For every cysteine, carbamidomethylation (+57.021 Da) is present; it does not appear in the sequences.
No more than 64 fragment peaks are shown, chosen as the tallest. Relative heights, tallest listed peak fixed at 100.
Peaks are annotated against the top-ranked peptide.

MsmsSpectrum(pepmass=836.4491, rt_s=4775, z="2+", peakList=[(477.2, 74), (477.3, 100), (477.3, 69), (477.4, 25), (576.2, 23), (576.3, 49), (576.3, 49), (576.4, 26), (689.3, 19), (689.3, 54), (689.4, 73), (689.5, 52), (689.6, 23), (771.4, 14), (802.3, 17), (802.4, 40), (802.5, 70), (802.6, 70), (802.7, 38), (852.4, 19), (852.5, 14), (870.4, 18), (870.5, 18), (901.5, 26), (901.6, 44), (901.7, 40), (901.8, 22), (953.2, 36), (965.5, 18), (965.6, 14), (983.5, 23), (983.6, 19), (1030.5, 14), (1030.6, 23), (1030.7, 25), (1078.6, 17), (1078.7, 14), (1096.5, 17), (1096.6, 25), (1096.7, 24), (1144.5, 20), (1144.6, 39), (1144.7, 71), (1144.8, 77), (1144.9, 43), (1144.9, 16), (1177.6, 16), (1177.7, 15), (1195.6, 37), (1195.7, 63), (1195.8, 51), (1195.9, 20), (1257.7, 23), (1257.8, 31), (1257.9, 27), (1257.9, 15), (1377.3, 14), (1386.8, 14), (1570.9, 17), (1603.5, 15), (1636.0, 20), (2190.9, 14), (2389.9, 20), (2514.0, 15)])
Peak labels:
m/z 477.3: y5
m/z 576.3: y6
m/z 689.4: y7
m/z 802.5: y8
m/z 901.6: y9
m/z 1030.7: y10
m/z 1144.8: y11
m/z 1257.8: y12
m/z 1386.8: y13
m/z 1570.9: y15
m/z 771.4: b7
m/z 870.4: b8
m/z 983.5: b9
m/z 1096.6: b10
m/z 1195.7: b11
m/z 852.4: b8-H2O
m/z 965.5: b9-H2O
m/z 1078.6: b10-H2O
m/z 1177.6: b11-H2O
Assignment: TPSEINEVLLVGGSTR
Certainty: very strong
Also possible: n/a
Modified residues: none
Theoretical neutral mass: 1670.8839 Da
Precursor mass error: -0.2 ppm
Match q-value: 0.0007
Protein: Chaperone protein DnaK (dnaK, Q6MT06)
Protein positions: 302-317

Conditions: The study's record names Mycoplasmoides genitalium G37 and Mycoplasma mycoides subsp. capri str. GM12. Proteins were subjected to digestion with trypsin. The instrument was LTQ Orbitrap Velos Pro. The fragment scans are low resolution (about ±0.5 m/z).